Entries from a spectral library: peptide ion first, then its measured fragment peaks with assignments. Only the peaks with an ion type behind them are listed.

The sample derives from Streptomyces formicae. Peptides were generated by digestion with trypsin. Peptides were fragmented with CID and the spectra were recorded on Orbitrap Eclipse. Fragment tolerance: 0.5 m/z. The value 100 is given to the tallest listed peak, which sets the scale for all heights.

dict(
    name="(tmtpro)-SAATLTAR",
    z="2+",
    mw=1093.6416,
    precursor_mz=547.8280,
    ions=[
    (175.09, 12, "y1"),
    (392.17, 15, "b1"),
    (463.23, 9, "b2"),
    (534.36, 14, "b3"),
    (538.93, 100, "parent-H2O^2+"),
    (561.32, 8, "y5"),
    (617.35, 6, "b4-H2O"),
    (632.33, 7, "y6"),
    (635.37, 12, "b4"),
    (703.35, 15, "y7"),
    (730.45, 6, "b5-H2O"),
    (748.51, 25, "b5"),
    (831.47, 6, "b6-H2O"),
    (849.55, 30, "b6"),
    (902.55, 19, "b7-H2O"),
    (920.57, 33, "b7")
]
)
Match probability: 99%

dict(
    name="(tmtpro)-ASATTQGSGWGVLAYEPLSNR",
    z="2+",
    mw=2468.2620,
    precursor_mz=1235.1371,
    ions=[
    (376.19, 8, "y3 or b1"),
    (463.31, 7, "b2"),
    (516.22, 6, "b3-H2O"),
    (534.30, 18, "b3"),
    (569.28, 10, "y5-NH3"),
    (586.34, 100, "y5"),
    (635.35, 5, "b4"),
    (715.38, 36, "y6"),
    (736.35, 7, "b5"),
    (846.41, 14, "b6-H2O"),
    (864.47, 29, "b6"),
    (878.43, 42, "y7"),
    (949.47, 67, "y8"),
    (950.29, 8, "y8 iso1"),
    (990.52, 5, "b8-H2O"),
    (1008.44, 21, "b8"),
    (1062.54, 50, "y9"),
    (1063.53, 19, "y9 iso1"),
    (1065.45, 17, "b9"),
    (1161.67, 8, "y10"),
    (1201.58, 6, "y11-NH3"),
    (1218.61, 66, "y11"),
    (1251.56, 25, "b10"),
    (1252.55, 7, "b10 iso1"),
    (1308.66, 22, "b11"),
    (1404.64, 24, "y12"),
    (1405.65, 7, "y12 iso1"),
    (1407.72, 60, "b12"),
    (1408.72, 12, "b12 iso1"),
    (1461.73, 38, "y13"),
    (1462.75, 17, "y13 iso1"),
    (1520.75, 75, "b13"),
    (1521.74, 13, "b13 iso1"),
    (1548.78, 15, "y14"),
    (1591.76, 36, "b14"),
    (1605.78, 69, "y15"),
    (1606.74, 21, "y15 iso1"),
    (1726.88, 7, "a15"),
    (1733.74, 18, "y16"),
    (1736.83, 10, "b15-H2O"),
    (1754.88, 57, "b15"),
    (1755.85, 9, "b15 iso1"),
    (1834.81, 27, "y17"),
    (1835.82, 13, "y17 iso1"),
    (1883.96, 97, "b16"),
    (1884.91, 32, "b16 iso1"),
    (1935.90, 35, "y18"),
    (1936.82, 12, "y18 iso1")
]
)
Match probability: 99%

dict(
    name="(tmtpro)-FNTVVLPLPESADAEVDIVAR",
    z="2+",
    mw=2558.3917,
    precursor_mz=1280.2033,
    ions=[
    (452.34, 3, "b1"),
    (458.33, 5, "y4"),
    (566.37, 4, "b2"),
    (649.37, 2, "b3-H2O"),
    (667.43, 9, "b3"),
    (668.43, 2, "b3 iso1"),
    (738.45, 5, "a4"),
    (748.48, 4, "b4-H2O"),
    (766.45, 24, "b4"),
    (767.41, 3, "b4 iso1"),
    (848.54, 2, "b5-NH3"),
    (865.49, 45, "b5"),
    (866.45, 10, "b5 iso1"),
    (872.50, 15, "y8"),
    (873.32, 2, "y8 iso1"),
    (950.61, 2, "a6"),
    (961.54, 3, "b6-NH3"),
    (978.59, 58, "b6"),
    (979.61, 14, "b6 iso1"),
    (987.46, 2, "y9"),
    (1075.64, 2, "b7"),
    (1145.61, 6, "y11"),
    (1146.58, 2, "y11 iso1"),
    (1188.72, 16, "b8"),
    (1189.70, 5, "b8 iso1"),
    (1371.64, 29, "y13"),
    (1372.61, 12, "y13 iso1"),
    (1563.76, 2, "y15-H2O"),
    (1581.79, 100, "y15"),
    (1582.77, 51, "y15 iso1"),
    (1687.87, 7, "b13"),
    (1688.87, 3, "b13 iso1"),
    (1694.89, 37, "y16"),
    (1695.86, 20, "y16 iso1"),
    (1793.91, 23, "y17"),
    (1794.90, 14, "y17 iso1"),
    (1892.93, 6, "y18"),
    (1893.99, 3, "y18 iso1"),
    (1993.97, 3, "y19"),
    (1994.87, 2, "y19 iso1")
]
)
Match probability: 99%

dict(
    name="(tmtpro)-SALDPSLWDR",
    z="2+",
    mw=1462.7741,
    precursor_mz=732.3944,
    ions=[
    (576.32, 2, "b3"),
    (691.40, 95, "b4"),
    (692.38, 10, "b4 iso1"),
    (723.43, 8, "parent-H2O^2+"),
    (773.41, 100, "y6"),
    (774.40, 14, "y6 iso1"),
    (988.56, 2, "b7"),
    (1289.64, 8, "b9"),
    (1290.74, 1, "b9 iso1")
]
)
Match probability: 99%